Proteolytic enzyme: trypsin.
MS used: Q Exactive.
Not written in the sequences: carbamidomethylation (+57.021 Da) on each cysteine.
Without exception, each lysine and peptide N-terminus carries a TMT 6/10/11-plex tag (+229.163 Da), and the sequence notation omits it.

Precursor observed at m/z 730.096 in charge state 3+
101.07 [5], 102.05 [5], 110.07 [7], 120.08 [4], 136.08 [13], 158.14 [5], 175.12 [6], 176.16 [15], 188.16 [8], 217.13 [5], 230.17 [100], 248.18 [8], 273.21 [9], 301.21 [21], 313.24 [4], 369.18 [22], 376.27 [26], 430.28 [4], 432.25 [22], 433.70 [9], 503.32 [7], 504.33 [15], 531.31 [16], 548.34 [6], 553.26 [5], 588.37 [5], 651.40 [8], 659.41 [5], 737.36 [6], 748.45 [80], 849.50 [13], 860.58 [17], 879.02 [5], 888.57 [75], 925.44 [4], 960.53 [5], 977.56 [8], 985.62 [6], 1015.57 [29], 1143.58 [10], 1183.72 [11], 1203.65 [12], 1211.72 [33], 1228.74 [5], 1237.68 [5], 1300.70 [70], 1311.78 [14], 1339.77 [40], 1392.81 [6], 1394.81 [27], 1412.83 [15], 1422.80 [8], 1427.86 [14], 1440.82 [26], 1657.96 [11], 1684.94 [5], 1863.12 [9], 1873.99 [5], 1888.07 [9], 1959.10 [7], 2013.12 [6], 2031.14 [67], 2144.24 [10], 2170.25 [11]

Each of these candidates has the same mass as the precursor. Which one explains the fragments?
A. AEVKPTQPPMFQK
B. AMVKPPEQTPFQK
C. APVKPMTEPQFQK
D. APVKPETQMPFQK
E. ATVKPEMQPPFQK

Option B, AMVKPPEQTPFQK. A count of matched b and y ions gives 6 for A, 20 for B, 7 for C, 8 for D and 8 for E.

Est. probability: 99%
Fragment ions:
230.17 intact tag
748.45 y4
888.57 b4
1300.70 y9
1339.77 b8
1211.72 b7
1440.82 b9
376.27 y1
432.25 b2
301.21 b1
860.58 a4
531.31 b3
1412.83 a9
504.33 y2
1311.78 a8
849.50 y5
1203.65 y8
1657.96 y10
1183.72 a7
1888.07 y12
273.21 a1
977.56 y6
651.40 y3
1422.80 b9-H2O
503.32 a3
985.62 b5
101.07 imm(Q)
102.05 imm(E)
553.26 PPEQT internal
588.37 MVK internal
960.53 y6-NH3
1684.94 b11
879.02 y11^2+
120.08 imm(F)